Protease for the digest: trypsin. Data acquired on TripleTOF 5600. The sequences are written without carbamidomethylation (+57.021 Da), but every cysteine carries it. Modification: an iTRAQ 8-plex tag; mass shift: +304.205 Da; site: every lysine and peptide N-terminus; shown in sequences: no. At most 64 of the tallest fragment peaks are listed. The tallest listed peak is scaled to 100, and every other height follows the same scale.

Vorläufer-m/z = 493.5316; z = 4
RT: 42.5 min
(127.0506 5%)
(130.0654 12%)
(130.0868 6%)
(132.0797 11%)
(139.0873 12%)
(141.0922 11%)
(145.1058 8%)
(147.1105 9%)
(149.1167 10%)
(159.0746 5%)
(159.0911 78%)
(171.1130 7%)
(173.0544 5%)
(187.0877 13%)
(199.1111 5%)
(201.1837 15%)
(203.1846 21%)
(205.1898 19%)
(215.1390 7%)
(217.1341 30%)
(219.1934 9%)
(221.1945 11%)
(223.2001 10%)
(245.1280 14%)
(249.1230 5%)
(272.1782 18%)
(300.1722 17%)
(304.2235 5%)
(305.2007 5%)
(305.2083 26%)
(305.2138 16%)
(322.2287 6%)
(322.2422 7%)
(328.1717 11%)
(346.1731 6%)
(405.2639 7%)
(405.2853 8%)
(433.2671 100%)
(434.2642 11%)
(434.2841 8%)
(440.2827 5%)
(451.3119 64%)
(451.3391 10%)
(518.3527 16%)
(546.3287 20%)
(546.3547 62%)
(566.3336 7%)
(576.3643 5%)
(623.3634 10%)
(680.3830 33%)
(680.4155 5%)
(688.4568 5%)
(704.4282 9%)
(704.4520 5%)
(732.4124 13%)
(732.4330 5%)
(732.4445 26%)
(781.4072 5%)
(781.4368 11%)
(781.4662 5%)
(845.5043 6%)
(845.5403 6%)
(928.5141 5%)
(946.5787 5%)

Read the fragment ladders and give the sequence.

The 4+ precursor at m/z 493.5316 corresponds to a neutral mass of 1970.097 Da.

Take water plus a proton (19.018) as the start and read the y series from the C-terminus:
y1 451.3119: +432.2941 = K(+304.21)
y3 623.3634: +172.0515 = a mass that would fit D + G
y4 680.3830: +57.0196 = G
y5 781.4368: +101.0538 = T
y6 928.5141: +147.0773 = F
From the final y ion to the whole peptide (MH+): 1042.59 = an unread stretch

Series: b; read from: N-terminus; start: a proton (1.007):
b1 433.2671: +432.2598 = Q with the terminal +304.21
b2 546.3547: +113.0876 = L/I
b3 732.4330: +186.0783 = W
b4 845.5043: +113.0713 = L/I

Joining the ladders at b 845.5043 and y 928.5141: 198.09 = a mass that would fit P + T

Together the steps give QLWL<198.09>FTG<172.0515>K, with each open stretch written as its mass. Each L may be isoleucine.

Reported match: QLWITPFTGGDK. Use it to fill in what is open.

TP accounts for the 198.09 gap (calc. 198.100).
GD accounts for the 172.0515 gap (calc. 172.048).
Whole peptide: calculated 1970.109 Da, measured 1970.097.

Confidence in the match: 99%
Annotated peaks:
mz,ion
159.0746,TG internal
159.0911,Imm-W
173.0544,GD internal
215.1390,IT internal
217.1341,PF-28 internal
245.1280,PF internal
249.1230,FT internal
300.1722,LW internal
305.2138,whole tag
346.1731,TPF internal
433.2671,b(1)
434.2841,y(1)-17
451.3119,y(1)
518.3527,a(2)
546.3547,b(2)
623.3634,y(3)
680.3830,y(4)
704.4282,a(3)
732.4330,b(3)
781.4368,y(5)
845.5043,b(4)
928.5141,y(6)
946.5787,b(5)